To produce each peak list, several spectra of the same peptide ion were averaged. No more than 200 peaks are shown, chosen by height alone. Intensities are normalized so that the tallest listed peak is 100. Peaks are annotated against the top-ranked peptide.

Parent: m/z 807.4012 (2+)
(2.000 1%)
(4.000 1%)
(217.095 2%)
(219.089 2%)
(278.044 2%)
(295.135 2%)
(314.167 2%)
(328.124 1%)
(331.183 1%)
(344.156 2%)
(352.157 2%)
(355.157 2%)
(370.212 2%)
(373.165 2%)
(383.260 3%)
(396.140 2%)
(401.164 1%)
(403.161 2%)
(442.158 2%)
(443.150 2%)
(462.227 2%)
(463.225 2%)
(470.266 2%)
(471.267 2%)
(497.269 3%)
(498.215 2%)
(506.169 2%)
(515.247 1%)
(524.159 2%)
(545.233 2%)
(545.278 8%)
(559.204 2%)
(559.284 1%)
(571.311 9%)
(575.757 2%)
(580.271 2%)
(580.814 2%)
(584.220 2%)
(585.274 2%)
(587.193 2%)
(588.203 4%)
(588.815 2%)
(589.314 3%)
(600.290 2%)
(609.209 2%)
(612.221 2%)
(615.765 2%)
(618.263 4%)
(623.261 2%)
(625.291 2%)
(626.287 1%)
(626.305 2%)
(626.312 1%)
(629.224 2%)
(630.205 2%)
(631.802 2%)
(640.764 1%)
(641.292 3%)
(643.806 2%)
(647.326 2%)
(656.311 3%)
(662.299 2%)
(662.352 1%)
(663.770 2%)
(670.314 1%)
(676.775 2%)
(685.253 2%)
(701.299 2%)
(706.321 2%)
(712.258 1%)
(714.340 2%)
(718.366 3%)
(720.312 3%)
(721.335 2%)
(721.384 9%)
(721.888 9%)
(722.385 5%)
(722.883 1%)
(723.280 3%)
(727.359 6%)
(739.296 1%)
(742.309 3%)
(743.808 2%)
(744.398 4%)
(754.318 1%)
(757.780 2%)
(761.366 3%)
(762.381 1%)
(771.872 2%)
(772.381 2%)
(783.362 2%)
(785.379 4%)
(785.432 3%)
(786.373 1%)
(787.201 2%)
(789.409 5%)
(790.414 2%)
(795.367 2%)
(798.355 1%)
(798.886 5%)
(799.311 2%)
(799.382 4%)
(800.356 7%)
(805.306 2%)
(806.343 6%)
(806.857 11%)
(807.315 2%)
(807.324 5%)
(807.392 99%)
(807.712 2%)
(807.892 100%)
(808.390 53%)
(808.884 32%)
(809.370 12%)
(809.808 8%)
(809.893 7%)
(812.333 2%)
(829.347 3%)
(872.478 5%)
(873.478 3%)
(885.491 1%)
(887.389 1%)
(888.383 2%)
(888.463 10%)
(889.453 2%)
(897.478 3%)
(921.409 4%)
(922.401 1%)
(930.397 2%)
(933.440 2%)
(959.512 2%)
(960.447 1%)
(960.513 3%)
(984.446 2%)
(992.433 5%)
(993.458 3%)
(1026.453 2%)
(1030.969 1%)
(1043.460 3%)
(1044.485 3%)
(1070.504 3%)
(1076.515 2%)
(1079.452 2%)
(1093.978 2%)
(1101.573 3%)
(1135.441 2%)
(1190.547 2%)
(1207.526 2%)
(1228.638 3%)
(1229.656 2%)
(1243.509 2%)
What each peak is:
  470.266 y(4)
  571.311 y(5)
  785.432 y(7)
  872.478 y(8)
  1228.638 y(11)
  629.224 b(6)
  742.309 b(7)
  829.347 b(8)
  930.397 b(9)
  1043.460 b(10)
  721.335 y(13)-H2O++
  812.333 b(8)-NH3
  1026.453 b(10)-NH3
  798.886 precursor-NH3++
  807.392 precursor++
  799.382 precursor-NH3++ 13C
  807.892 precursor++ 13C
  808.390 precursor++ 13C2
  808.884 precursor++ 13C3
  873.478 y(8) 13C
  1229.656 y(11) 13C
Best candidate: PGAC(+57.02)QDLSTITPTPR
Confidence: very strong
Other candidates: none
Elemental formula: C67H112N20O24S

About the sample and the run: Source organism: Zea mays. The technique used to fragment the peptides was CID.